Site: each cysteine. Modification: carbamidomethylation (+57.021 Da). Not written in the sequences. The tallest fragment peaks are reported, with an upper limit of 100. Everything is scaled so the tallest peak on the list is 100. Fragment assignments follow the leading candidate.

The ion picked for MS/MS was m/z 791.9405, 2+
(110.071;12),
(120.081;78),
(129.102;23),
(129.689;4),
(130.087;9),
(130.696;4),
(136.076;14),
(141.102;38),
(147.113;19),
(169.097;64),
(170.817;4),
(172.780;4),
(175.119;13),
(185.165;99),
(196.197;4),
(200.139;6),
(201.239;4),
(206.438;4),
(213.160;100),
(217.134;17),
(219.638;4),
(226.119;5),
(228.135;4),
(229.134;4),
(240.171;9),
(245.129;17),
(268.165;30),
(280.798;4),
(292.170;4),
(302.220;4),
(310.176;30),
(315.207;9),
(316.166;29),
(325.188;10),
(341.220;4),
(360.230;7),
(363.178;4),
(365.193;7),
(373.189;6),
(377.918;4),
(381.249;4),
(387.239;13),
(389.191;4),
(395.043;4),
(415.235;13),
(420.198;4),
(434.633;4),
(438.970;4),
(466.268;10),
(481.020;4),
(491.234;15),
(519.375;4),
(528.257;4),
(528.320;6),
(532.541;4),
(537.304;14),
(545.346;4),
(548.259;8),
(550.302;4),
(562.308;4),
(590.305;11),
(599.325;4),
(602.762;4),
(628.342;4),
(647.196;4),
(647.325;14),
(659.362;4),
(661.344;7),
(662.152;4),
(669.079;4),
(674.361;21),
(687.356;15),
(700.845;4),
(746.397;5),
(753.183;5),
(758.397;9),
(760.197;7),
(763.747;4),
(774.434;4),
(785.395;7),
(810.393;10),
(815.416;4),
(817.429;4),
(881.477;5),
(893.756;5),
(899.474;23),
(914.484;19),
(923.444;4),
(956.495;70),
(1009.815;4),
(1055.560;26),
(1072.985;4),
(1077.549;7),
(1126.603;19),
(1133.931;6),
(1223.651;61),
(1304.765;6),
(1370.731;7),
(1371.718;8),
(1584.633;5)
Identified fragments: 147.113 y1 +K, 310.176 y2 +Y, 466.268 y4 +GV, 537.304 y5 +A, 674.361 y6 +H, 899.474 y8 +PQ, 956.495 y9 +G, 1055.560 y10 +V, 1126.603 y11 +A, 1223.651 y12 +P, 1370.731 y13 +F, 213.160 b2 +LV, 360.230 b3 +F, 528.320 b5 +PA, 129.102 y1-H2O, 130.087 y1-NH3, 785.395 y7-NH3, 550.302 b11-H2O^2+, 185.165 a2, 141.102 internal-PA-CO, 169.097 internal-PA, 217.134 internal-FP-CO, 226.119 internal-PQ, 228.135 internal-AVG, 245.129 internal-FP, 268.165 internal-PAV, 316.166 internal-FPA, 325.188 internal-PAVG, 363.178 internal-PQH, 365.193 internal-HAGV, 415.235 internal-VFPA, 420.198 internal-GPQH, 491.234 internal-PQHAG, 590.305 internal-PQHAGV, 110.071 imm H, 120.081 imm F, 136.076 imm Y
Leading candidate: LVFPAVGPQHAGVYK
Match confidence: 99%
Mods: none
Chemical formula: C76H115N19O18
Protein match: Striated muscle preferentially expressed protein kinase (SPEG, Q15772)
Taxon: Homo sapiens
Observed mass: 1581.866 Da
Residues whose order the peaks leave open: L1-V2, P8-Q9, G12-V13

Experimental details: organism=Homo sapiens. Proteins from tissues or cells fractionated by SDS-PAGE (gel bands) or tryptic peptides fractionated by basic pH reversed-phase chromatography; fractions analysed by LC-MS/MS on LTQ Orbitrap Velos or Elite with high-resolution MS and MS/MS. Sample conditions: clinical group: histologically normal; time: adult; material: heart; extract: basic reversed-phase peptide fractionation; method: basic reversed-phase fractionation, LTQ Orbitrap Elite; fraction: 05. The digesting enzyme was trypsin. The experiment used HCD for fragmentation.